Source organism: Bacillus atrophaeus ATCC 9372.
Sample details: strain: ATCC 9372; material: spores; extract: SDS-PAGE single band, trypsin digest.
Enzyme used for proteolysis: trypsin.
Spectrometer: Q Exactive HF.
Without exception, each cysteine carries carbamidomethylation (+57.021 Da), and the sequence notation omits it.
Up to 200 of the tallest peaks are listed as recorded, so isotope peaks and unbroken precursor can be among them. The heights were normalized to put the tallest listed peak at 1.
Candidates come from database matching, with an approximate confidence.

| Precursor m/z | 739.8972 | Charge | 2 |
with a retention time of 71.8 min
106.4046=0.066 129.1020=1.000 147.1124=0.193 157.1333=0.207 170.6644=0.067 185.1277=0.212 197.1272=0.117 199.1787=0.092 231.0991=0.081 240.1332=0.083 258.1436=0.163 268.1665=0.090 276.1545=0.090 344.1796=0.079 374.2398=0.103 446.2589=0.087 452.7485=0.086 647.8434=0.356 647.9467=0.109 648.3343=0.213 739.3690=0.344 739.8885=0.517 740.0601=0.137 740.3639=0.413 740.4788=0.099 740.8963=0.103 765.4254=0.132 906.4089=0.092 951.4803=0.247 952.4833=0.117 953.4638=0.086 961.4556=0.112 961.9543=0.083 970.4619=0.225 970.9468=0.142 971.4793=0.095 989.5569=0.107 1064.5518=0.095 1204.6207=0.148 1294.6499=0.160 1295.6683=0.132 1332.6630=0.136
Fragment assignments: 147.1124 y1, 276.1545 y2, 446.2589 y4, 765.4254 y6, 951.4803 y8, 1064.5518 y9, 1294.6499 y11, 647.8434 y11(2+), 185.1277 b2, 1332.6630 b12, 129.1020 y1-18, 258.1436 y2-18, 268.1665 b3-18, 157.1333 a2, 739.8885 precursor(2+), 344.1796 int. LTE, 952.4833 y8 13C
Interpretation: ALTELADRYGIEK
Match probability: 99%
PTMs: none; Precursor error: +1.5 ppm; Share of listed intensity explained: 54%; Residues the ladder does not order: A1-L2, T3-E4, A6-D7, R8-Y9, G10-I11